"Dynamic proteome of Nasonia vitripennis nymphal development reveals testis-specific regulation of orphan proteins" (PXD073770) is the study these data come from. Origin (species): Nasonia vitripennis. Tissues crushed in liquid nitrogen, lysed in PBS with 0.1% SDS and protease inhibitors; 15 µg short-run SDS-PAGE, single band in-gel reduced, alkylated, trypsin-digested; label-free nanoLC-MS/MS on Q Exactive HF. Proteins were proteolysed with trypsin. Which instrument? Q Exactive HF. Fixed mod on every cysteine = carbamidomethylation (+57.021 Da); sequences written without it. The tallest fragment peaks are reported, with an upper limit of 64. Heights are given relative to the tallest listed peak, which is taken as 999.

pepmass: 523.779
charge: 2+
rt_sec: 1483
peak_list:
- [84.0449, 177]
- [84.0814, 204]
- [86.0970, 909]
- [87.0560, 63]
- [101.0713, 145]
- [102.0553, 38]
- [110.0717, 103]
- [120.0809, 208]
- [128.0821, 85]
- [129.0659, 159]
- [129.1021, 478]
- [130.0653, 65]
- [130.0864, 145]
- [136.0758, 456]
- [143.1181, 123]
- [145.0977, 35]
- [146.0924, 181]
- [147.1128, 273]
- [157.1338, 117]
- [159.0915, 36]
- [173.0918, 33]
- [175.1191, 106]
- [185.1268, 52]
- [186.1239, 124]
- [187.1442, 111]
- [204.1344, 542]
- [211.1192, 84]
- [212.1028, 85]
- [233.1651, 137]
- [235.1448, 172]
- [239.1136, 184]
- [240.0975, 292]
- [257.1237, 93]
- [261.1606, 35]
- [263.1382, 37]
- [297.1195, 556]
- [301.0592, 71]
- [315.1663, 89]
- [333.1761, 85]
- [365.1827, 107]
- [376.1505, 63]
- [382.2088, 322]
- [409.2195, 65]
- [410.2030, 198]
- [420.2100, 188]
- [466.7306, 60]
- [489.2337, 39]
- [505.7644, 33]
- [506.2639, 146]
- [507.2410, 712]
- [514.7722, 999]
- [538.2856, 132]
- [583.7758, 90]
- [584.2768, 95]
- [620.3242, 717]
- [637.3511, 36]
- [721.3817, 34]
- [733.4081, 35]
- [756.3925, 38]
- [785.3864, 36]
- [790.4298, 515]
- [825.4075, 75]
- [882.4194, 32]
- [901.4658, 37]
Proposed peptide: QQGLLSSEGK (high, 99%)
Modifications: none
Monoisotopic mass: 1045.5404 Da
Bond coverage: 8 of 9
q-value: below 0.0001
Residues whose order the peaks leave open: none
Peak labels: 514.7722 is precursor-H2O^2, 86.0970 is immonium L/I, 620.3242 is y6, 507.2410 is y5, 297.1195 is b3-NH3, 204.1344 is y2, 790.4298 is y8, 129.1021 is y1-H2O, 240.0975 is b2-NH3, 147.1128 is y1, 84.0814 is immonium K-NH3, 410.2030 is b4-NH3, 420.2100 is y4, 239.1136 is b2-H2O, 84.0449 is immonium E-H2O, 130.0864 is y1-NH3, 101.0713 is a1, 186.1239 is y2-H2O, 257.1237 is b2, 315.1663 is y3-H2O, 333.1761 is y3, 825.4075 is b8-H2O, 409.2195 is b4-H2O, 489.2337 is y5-H2O, 102.0553 is immonium E, 901.4658 is y9-NH3, 733.4081 is y7